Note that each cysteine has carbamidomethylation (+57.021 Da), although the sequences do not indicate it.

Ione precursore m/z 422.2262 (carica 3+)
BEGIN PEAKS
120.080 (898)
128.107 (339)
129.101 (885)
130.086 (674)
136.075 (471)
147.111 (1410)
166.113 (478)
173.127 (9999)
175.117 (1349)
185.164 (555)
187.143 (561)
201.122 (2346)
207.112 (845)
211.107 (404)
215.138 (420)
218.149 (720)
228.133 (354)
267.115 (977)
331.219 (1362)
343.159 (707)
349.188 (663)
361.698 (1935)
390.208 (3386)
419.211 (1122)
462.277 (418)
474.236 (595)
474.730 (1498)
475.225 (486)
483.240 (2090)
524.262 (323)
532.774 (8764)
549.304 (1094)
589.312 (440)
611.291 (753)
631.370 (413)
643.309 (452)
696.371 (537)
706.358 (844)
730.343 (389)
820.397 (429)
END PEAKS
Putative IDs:
1. SLVQDIYDRR 99%
PTMs: none
Monoisotopic mass: 1263.6571 Da
Cleavages seen: 7 of 9
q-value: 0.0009
From protein: Probable DNA replication complex GINS protein PSF2 (psf-2, O62193)
Species: Caenorhabditis elegans
Assigned peaks:
175.117	y1 +R
331.219	y2 +R
166.113	y2^2
361.698	y5^2 +IYD
419.211	y6^2 +D
483.240	y7^2 +Q
532.774	y8^2 +V
589.312	y9^2 +L
201.122	b2 +SL
474.236	y7-18^2
474.730	y7-17^2
524.262	y8-17^2
173.127	a2
228.133	internal VQ
343.159	internal VQD
136.075	imm Y

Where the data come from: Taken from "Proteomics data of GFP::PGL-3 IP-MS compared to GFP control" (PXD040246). The sample originates from Caenorhabditis elegans. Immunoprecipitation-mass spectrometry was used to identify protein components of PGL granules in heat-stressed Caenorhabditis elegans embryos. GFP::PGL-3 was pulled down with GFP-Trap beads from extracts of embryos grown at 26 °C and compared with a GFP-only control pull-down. Peptides were generated by digestion with trypsin. Peptides were fragmented with HCD and the spectra were recorded on Orbitrap Exploris 480.